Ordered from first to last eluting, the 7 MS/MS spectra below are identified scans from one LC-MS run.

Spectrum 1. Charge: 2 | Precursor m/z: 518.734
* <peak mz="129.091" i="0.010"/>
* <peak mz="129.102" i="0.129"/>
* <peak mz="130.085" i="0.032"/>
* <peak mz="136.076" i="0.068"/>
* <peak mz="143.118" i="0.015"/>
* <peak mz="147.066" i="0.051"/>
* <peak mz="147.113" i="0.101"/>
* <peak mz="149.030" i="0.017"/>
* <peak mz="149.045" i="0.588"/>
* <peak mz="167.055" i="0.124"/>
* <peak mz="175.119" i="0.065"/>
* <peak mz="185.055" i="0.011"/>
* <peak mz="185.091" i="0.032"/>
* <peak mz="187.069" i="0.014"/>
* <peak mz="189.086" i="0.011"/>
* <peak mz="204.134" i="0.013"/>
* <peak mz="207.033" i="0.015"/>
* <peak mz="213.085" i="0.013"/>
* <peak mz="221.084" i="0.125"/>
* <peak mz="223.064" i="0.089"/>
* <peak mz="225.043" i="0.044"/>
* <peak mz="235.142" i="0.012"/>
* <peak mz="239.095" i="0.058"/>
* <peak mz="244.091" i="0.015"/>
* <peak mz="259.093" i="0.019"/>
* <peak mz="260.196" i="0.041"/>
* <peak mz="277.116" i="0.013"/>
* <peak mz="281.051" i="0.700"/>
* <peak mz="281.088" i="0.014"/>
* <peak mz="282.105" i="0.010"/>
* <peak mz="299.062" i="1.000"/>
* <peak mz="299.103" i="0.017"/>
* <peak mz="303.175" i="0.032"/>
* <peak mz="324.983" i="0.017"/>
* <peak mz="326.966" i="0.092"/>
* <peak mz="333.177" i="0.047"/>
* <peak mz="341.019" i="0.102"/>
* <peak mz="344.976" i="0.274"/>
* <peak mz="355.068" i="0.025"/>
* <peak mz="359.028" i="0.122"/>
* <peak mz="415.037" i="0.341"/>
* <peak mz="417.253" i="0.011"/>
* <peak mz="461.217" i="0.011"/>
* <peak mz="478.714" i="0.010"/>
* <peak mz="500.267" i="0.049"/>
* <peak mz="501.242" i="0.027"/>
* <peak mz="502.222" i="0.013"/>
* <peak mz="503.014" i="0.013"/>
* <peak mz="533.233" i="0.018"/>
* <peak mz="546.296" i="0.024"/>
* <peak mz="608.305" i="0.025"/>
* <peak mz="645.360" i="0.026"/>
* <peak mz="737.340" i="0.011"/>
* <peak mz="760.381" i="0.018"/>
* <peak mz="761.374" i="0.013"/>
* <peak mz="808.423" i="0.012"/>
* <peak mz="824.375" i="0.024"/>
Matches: {"DPSESM[+15.9949]QVK": "90%"}
Labelled peaks: 147.11 (y1); 608.31 (y5); 737.34 (y6); 824.38 (y7); 461.22 (y8 2+); 213.09 (b2); 129.10 (y1-H2O); 130.09 (y1-NH3); 760.38 (y7-CH4SO); 282.11 (b3-H2O); 185.09 (a2)

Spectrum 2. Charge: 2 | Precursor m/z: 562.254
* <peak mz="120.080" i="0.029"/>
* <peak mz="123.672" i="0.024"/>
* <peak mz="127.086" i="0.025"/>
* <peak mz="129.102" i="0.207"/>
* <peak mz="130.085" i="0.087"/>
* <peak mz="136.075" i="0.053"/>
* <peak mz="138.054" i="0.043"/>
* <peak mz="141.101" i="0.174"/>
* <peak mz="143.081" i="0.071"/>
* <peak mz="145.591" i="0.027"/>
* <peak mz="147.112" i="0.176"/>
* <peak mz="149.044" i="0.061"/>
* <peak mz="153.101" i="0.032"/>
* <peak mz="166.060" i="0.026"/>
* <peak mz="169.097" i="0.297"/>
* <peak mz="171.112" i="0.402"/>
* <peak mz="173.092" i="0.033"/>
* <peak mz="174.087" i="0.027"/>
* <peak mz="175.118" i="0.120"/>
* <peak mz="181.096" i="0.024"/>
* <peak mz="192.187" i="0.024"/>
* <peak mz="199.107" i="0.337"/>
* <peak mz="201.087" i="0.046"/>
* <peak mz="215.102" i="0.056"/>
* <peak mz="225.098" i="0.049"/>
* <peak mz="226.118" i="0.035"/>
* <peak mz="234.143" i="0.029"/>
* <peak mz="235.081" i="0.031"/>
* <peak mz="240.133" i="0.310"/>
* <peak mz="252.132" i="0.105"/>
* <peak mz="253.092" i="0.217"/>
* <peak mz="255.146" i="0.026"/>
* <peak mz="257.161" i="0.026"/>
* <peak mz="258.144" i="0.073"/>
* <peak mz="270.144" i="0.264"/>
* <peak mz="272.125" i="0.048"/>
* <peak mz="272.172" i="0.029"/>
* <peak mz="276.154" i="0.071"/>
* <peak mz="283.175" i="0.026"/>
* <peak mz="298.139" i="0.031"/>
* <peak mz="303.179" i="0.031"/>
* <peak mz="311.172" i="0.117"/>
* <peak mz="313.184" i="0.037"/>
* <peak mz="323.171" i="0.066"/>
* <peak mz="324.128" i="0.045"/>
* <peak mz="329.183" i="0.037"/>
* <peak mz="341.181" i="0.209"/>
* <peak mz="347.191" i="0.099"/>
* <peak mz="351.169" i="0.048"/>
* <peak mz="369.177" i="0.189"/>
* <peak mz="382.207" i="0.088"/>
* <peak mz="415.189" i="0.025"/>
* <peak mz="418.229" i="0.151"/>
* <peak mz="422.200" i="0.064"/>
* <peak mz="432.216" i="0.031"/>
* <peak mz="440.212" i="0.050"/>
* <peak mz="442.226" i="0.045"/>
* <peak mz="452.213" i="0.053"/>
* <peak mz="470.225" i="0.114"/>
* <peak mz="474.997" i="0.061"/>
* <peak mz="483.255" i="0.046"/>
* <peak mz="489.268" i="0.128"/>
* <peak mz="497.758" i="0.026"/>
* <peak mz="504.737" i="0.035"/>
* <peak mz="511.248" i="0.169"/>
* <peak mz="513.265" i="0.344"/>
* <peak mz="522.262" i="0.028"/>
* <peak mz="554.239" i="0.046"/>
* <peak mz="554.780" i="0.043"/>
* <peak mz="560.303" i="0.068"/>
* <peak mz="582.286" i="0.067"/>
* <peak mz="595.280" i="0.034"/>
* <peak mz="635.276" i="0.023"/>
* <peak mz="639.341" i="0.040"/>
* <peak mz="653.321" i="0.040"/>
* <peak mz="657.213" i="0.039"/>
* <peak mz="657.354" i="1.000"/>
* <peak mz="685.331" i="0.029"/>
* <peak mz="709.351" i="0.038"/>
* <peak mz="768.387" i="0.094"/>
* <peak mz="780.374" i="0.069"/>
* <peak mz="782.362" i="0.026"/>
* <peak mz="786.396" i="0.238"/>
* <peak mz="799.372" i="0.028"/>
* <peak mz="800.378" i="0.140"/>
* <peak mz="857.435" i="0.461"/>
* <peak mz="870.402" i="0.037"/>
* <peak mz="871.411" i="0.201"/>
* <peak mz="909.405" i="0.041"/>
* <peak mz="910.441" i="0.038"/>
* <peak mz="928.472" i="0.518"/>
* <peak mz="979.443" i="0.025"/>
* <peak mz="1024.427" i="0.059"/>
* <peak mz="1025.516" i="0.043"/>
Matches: {"VDENAYEQR": "90%"}
Labelled peaks: 175.12 (y1); 303.18 (y2); 432.22 (y3); 595.28 (y4); 780.37 (y6); 909.41 (y7); 1024.43 (y8); 215.10 (b2); 415.19 (y3-NH3); 136.08 (imm. Y)

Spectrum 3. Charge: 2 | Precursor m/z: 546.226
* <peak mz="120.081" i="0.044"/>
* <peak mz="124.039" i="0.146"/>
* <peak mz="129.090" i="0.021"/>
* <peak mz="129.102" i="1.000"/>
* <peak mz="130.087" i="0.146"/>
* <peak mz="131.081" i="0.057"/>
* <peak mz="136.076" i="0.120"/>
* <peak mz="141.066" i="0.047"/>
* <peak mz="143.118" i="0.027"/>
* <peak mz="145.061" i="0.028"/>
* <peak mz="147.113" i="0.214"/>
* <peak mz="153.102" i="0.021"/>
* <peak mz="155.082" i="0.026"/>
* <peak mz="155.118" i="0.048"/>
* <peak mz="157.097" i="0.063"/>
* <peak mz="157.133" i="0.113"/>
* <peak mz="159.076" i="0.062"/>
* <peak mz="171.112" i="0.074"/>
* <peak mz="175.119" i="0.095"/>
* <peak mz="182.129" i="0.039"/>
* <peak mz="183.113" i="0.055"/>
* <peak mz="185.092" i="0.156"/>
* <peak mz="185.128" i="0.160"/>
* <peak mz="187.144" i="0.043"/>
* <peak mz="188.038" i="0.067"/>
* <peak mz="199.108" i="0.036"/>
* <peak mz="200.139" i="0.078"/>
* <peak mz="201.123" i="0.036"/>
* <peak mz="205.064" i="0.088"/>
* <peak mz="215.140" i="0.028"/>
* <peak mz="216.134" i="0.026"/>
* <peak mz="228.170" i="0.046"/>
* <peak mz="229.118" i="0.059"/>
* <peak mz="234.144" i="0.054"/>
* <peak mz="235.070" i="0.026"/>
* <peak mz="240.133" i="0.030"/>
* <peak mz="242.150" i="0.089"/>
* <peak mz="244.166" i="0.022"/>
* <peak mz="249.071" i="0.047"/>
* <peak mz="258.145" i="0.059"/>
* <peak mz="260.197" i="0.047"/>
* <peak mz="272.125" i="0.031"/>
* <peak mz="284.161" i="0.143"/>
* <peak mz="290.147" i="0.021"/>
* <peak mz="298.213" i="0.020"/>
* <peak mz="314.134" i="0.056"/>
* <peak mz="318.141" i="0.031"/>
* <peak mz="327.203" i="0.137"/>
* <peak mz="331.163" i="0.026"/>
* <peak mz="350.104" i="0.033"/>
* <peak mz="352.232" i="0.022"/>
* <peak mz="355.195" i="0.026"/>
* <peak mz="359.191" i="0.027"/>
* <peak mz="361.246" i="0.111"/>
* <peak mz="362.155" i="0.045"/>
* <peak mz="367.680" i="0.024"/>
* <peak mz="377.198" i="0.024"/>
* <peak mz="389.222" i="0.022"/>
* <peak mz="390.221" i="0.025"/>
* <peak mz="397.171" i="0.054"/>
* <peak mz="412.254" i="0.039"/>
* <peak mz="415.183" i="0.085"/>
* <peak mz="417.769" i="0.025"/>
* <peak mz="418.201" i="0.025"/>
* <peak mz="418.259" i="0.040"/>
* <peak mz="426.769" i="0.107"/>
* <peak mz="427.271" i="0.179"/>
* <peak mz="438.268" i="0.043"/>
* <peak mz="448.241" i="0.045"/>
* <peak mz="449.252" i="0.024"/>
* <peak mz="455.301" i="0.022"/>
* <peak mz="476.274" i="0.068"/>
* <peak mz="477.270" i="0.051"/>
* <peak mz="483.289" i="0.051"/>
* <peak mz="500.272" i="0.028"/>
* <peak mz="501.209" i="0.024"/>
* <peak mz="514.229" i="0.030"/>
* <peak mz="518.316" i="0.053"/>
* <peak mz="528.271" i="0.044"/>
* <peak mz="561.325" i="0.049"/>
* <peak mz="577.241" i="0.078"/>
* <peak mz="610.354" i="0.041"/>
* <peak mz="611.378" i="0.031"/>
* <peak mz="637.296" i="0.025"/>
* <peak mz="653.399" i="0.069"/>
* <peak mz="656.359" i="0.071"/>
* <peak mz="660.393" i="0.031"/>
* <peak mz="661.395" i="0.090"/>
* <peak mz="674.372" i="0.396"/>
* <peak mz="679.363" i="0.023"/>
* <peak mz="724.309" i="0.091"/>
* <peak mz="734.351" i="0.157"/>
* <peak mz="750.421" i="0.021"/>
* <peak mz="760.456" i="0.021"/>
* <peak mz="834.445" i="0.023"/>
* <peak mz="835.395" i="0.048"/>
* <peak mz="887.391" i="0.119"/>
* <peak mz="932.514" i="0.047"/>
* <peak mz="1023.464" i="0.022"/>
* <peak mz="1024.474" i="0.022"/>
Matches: {"GM[+15.9949]YFSAEDR": "85%"}
Labelled peaks: 175.12 (y1); 290.15 (y2); 887.39 (y7); 205.06 (b2); 141.07 (b2-CH4SO); 514.23 (parent-CH4SO 2+); 120.08 (imm. F); 136.08 (imm. Y)

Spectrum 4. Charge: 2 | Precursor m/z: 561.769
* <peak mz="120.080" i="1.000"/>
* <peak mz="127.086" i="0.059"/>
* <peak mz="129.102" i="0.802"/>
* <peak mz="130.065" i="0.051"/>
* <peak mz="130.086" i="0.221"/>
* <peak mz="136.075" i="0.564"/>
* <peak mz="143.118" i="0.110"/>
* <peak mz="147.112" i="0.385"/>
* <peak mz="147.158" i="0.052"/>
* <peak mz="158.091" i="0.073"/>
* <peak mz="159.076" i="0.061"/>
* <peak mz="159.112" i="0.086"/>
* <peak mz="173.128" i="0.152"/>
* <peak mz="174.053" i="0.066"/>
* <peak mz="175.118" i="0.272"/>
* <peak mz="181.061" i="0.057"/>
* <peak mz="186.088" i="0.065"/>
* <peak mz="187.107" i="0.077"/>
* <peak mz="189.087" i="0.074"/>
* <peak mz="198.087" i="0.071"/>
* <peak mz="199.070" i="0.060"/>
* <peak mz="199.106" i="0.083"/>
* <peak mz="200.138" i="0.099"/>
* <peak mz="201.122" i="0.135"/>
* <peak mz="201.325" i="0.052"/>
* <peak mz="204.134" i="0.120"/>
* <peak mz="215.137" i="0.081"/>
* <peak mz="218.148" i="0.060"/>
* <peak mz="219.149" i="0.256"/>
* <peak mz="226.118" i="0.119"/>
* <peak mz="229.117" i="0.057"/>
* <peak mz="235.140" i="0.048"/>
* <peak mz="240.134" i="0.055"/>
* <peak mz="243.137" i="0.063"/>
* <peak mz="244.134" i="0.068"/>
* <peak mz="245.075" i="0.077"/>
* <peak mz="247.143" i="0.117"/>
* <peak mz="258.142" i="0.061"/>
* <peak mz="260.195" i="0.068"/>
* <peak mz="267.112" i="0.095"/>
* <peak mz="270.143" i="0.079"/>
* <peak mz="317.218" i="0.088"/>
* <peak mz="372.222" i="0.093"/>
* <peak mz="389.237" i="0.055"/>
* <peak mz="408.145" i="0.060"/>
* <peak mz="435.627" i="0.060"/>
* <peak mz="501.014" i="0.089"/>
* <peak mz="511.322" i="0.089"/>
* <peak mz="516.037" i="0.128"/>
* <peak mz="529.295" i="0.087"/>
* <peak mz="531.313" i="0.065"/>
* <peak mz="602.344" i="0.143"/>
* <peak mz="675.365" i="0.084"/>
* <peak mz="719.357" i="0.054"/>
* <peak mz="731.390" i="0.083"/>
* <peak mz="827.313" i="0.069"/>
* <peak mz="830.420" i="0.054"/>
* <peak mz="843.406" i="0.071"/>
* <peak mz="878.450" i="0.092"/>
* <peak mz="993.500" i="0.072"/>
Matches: {"EDFEAAAIEK": "99%"}
Labelled peaks: 147.11 (y1); 389.24 (y3); 531.31 (y5); 602.34 (y6); 731.39 (y7); 878.45 (y8); 993.50 (y9); 245.08 (b2); 129.10 (y1-H2O); 130.09 (y1-NH3); 258.14 (y2-H2O); 120.08 (imm. F)

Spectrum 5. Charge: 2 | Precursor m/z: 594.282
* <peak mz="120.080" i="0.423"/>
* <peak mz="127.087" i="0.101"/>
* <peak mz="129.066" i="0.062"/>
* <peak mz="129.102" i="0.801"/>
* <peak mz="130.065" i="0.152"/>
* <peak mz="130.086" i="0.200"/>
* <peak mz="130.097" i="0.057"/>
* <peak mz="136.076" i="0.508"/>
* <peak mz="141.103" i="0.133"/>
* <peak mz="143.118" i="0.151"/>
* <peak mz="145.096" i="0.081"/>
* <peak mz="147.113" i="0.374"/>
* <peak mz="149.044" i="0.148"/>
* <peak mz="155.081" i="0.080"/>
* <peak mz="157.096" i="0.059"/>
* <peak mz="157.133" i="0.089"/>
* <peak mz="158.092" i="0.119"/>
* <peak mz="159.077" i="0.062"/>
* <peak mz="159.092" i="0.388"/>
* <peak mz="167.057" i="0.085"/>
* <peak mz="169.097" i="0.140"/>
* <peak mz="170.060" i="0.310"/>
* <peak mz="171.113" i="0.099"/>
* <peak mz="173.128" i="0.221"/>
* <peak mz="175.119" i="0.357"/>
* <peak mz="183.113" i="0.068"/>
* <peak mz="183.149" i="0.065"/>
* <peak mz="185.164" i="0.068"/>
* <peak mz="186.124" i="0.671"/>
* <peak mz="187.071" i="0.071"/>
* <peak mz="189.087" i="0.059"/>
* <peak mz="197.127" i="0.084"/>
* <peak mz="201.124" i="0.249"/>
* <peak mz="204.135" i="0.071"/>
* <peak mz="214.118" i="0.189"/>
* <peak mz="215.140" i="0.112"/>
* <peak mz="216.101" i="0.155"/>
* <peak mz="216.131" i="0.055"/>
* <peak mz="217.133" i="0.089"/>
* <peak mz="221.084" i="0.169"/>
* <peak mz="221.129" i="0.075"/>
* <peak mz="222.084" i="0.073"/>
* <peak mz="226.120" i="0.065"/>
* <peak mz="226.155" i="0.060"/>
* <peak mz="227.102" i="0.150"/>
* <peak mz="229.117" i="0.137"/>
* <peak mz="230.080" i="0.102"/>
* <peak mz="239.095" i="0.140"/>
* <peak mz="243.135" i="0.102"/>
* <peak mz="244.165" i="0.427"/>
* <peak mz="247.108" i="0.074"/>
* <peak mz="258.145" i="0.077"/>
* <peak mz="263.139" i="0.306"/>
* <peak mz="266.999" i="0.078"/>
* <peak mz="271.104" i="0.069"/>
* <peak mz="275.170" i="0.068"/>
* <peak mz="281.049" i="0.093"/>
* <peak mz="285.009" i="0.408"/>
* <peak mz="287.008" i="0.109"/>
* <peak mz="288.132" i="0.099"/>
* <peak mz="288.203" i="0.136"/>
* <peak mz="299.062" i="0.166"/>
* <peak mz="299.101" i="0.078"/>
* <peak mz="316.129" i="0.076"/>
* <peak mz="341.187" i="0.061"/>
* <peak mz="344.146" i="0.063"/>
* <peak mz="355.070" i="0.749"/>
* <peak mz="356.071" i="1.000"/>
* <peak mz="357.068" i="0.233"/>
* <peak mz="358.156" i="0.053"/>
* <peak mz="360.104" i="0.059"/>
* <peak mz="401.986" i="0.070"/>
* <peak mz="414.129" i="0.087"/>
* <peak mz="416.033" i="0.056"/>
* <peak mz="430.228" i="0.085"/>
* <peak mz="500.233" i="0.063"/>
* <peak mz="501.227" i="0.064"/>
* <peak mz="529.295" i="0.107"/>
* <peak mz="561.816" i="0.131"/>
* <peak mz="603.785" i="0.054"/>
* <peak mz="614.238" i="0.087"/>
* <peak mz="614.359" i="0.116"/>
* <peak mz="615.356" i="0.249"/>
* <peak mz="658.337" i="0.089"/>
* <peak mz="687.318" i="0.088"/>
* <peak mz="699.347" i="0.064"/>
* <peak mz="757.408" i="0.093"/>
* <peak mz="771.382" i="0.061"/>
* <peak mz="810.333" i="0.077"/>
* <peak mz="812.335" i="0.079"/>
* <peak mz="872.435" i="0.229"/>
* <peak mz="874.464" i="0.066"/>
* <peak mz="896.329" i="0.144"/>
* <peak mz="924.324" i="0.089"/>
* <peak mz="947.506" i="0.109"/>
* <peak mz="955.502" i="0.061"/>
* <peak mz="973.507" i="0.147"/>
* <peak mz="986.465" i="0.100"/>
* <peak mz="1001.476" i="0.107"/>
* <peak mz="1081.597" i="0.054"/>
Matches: {"WEDVEVGEPK": "90%"}
Labelled peaks: 147.11 (y1); 244.17 (y2); 430.23 (y4); 529.30 (y5); 658.34 (y6); 757.41 (y7); 872.44 (y8); 1001.48 (y9); 316.13 (b2); 129.10 (y1-H2O); 130.09 (y1-NH3); 226.16 (y2-H2O); 288.13 (a2); 159.09 (imm. W)

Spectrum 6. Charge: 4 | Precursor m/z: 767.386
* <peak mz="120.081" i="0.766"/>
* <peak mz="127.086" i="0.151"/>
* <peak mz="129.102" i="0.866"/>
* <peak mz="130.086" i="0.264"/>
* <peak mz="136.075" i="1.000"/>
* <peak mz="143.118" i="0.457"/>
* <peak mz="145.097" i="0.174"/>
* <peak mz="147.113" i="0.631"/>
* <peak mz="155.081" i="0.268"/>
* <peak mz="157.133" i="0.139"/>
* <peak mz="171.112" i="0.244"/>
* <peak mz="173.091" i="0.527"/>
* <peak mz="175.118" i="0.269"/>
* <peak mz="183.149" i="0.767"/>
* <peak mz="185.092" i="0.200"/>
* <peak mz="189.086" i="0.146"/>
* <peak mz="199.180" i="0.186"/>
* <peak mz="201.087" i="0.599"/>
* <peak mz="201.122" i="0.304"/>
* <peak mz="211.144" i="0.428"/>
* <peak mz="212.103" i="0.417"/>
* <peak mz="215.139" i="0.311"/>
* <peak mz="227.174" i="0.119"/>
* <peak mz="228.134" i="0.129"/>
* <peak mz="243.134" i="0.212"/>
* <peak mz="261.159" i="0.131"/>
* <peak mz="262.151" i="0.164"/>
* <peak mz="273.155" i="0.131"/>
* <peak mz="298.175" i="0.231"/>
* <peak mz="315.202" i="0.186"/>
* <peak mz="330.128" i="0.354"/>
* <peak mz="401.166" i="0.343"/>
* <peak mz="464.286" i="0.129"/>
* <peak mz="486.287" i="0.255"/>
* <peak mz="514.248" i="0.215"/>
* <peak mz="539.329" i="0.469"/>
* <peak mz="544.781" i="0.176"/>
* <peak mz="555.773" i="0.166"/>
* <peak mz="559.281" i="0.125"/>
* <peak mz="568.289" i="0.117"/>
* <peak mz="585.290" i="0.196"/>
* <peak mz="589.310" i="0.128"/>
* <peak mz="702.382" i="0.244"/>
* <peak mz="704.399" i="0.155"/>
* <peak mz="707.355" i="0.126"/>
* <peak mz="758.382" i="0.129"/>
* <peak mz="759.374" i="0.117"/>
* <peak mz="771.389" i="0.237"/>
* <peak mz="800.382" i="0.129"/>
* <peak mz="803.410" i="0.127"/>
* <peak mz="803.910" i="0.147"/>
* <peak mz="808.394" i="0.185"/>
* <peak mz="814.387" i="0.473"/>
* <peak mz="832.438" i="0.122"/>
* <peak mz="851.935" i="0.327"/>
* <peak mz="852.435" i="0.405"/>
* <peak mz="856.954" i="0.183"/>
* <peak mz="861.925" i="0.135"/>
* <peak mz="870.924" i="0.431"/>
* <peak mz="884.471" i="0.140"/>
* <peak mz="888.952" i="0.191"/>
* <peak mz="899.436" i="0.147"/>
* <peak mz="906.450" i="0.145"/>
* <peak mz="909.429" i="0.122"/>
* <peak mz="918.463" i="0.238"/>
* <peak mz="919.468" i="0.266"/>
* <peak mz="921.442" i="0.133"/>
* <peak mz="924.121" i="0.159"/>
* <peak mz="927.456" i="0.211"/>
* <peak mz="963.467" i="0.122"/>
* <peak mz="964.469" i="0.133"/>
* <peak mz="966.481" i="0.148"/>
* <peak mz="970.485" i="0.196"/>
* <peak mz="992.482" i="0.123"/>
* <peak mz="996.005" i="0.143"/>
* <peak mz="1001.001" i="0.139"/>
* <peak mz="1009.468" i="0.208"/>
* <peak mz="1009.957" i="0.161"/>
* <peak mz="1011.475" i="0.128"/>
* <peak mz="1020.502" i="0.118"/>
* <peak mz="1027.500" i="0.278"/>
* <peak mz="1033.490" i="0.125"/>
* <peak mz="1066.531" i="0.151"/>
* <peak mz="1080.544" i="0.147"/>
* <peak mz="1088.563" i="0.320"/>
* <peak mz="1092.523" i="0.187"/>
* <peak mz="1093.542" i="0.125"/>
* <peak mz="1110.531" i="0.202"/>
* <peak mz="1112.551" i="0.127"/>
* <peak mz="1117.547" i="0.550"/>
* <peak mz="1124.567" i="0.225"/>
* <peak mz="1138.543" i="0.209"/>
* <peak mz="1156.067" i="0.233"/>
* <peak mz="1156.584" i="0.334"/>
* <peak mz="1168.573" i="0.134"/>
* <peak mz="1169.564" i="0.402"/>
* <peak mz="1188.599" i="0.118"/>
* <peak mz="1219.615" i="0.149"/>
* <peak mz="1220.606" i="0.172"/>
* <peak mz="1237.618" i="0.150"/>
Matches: {"AEEALIESGLNYAIVRPGGM[+15.9949]ERPTDAYK": "90%"}
Labelled peaks: 147.11 (y1); 888.95 (y16 2+); 970.49 (y17 2+); 1027.50 (y18 2+); 1112.55 (y20 2+); 1156.07 (y21 2+); 1220.61 (y22 2+); 201.09 (b2); 330.13 (b3); 401.17 (b4); 514.25 (b5); 129.10 (y1-H2O); 130.09 (y1-NH3); 832.44 (y7-H2O); 1188.60 (y22-CH4SO 2+); 1110.53 (b11-NH3); 856.95 (b16-NH3 2+); 173.09 (a2); 212.10 (internal PGG); 136.08 (imm. Y)

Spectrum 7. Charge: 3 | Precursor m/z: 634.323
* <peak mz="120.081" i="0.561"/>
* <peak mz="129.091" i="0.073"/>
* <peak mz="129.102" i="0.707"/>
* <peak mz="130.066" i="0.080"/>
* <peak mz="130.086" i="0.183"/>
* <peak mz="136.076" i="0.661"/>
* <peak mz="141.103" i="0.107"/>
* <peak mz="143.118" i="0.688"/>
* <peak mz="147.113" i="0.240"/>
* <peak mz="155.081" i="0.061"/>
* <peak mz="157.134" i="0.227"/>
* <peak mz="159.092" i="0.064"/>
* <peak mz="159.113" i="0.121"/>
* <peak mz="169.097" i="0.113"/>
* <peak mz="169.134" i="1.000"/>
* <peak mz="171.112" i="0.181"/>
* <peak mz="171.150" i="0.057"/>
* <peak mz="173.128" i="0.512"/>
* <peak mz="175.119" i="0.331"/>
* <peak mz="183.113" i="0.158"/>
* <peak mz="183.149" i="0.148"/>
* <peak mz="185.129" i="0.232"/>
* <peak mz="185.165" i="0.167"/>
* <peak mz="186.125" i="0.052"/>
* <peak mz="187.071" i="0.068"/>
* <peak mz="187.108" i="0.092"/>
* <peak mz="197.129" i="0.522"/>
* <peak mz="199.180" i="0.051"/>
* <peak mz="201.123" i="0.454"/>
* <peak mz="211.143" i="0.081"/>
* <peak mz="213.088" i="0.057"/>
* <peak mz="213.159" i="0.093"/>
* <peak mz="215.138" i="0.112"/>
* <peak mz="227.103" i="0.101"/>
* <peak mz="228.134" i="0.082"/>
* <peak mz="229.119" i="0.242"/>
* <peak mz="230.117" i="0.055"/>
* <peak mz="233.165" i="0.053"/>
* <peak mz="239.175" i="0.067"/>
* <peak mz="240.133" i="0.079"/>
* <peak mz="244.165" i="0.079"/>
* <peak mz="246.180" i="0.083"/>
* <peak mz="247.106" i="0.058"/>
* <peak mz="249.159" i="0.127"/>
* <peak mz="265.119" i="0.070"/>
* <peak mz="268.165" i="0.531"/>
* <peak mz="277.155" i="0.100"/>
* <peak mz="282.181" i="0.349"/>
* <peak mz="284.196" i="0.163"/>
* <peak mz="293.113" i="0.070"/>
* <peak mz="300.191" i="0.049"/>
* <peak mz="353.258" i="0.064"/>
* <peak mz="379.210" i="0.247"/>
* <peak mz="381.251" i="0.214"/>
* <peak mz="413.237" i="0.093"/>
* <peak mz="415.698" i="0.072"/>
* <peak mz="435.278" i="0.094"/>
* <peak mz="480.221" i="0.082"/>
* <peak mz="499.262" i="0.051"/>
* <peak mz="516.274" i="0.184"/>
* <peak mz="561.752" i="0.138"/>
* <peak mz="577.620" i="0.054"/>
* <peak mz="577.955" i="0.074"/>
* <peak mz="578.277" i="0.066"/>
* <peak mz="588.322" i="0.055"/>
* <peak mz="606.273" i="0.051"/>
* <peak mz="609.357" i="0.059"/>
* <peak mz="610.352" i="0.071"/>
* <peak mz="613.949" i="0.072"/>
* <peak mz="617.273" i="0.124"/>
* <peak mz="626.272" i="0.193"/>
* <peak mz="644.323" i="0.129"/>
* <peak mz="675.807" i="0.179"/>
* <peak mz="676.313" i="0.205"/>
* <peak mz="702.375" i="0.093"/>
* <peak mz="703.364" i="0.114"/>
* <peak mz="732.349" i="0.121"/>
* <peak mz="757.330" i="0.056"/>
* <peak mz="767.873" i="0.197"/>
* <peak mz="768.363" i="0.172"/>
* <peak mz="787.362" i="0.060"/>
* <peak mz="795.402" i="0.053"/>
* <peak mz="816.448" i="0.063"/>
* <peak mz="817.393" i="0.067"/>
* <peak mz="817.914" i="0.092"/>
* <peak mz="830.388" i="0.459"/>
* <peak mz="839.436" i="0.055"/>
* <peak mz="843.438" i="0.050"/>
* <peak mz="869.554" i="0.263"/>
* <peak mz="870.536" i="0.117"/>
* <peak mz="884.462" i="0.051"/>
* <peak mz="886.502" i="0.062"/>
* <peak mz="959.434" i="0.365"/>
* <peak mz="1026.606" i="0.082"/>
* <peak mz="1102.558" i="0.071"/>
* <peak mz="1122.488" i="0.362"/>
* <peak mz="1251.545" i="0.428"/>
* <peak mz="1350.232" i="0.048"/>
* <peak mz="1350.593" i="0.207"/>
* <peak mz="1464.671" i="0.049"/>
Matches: {"GLPVALVEYEGEQHGFR": "99%"}
Labelled peaks: 175.12 (y1); 379.21 (y3); 516.27 (y4); 644.32 (y5); 830.39 (y7); 415.70 (y7 2+); 959.43 (y8); 480.22 (y8 2+); 1122.49 (y9); 561.75 (y9 2+); 1251.55 (y10); 626.27 (y10 2+); 1350.59 (y11); 675.81 (y11 2+); 732.35 (y12 2+); 767.87 (y13 2+); 817.39 (y14 2+); 577.62 (y15 3+); 171.11 (b2); 268.17 (b3); 617.27 (y10-H2O 2+); 143.12 (a2); 284.20 (internal VAL); 381.25 (internal LPVA); 413.24 (internal ALVE); 609.36 (internal PVALVE); 120.08 (imm. F); 136.08 (imm. Y); 577.96 (y15 3+ iso1); 676.31 (y11 2+ iso1)

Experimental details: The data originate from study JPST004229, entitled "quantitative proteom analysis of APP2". The sample derives from Arabidopsis thaliana. The study examines how Rubisco large subunit (RbcL) in Arabidopsis is processed at its N-terminus by chloroplast aminopeptidases (MetAP1C, AMPP2) and the acetyltransferase GNAT7. It asks how disrupting this pathway affects Rubisco assembly, stimulation and stability. This dataset is a quantitative proteome analysis related to AMPP2. Protease used: trypsin. Data were collected with HCD fragmentation on Orbitrap Exploris 480.